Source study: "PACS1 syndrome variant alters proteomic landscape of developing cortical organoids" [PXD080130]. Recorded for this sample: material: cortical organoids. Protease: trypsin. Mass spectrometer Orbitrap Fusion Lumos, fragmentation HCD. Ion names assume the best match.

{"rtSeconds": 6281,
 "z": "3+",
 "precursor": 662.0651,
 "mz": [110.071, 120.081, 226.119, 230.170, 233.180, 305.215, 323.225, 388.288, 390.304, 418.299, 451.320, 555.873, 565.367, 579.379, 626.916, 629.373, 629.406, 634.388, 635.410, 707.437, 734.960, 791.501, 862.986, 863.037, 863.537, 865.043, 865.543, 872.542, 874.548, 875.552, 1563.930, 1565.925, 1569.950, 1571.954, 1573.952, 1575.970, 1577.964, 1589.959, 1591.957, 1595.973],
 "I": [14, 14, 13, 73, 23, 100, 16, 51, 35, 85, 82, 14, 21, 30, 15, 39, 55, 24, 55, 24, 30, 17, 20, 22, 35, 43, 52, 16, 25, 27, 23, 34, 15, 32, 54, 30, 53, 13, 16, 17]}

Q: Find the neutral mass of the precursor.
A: Evaluating 3 × (m/z − 1.00728) gives 1983.173 Da.

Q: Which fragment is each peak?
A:
451.32: y1 +K[TMTpro]
579.38: y2 +Q
707.44: y3 +Q
626.92: y5^2 +LK[TMTpro]
418.30: b1 +[TMTpro]-L
565.37: b2 +F
734.96: y7-H3PO4^2
634.39: b3-H3PO4
390.30: a1
629.41: precursor-H3PO4^3
120.08: Imm-F
305.22: whole tag

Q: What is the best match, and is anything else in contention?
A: [TMTpro]-LFS[Phospho]LK[TMTpro]QQK[TMTpro]
Certainty: 99%
Next best: none in contention

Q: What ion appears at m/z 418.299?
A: The ion b1 accounts for m/z 418.299: the first residue (L), charge 1+.

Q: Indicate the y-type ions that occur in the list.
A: y1, y2, y3 and y5.

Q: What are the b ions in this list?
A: b1 and b2.

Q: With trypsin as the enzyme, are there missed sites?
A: Uncut after K5; total 1.